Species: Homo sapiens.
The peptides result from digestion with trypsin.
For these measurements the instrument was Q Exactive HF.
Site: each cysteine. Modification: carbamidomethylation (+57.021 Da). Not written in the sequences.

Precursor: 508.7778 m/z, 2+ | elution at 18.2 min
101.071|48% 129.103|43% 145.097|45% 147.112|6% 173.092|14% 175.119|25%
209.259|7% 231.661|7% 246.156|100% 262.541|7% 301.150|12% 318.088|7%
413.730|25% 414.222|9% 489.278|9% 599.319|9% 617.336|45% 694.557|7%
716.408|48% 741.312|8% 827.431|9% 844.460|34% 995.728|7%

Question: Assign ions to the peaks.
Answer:
y1 175.119
y2 246.156
y4 489.278
y5 617.336
y6 716.408
y7 844.460
b2 173.092
b3 301.150
y5-H2O 599.319
y7-NH3 827.431
y7-H2O²⁺ 413.730
y7-NH3²⁺ 414.222
a2 145.097
imm. Q 101.071

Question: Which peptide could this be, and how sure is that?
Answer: TAQVQKDAR (99%)

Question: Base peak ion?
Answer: At m/z 246.156: y2, corresponding to the last 2 residues (AR), charge 1+.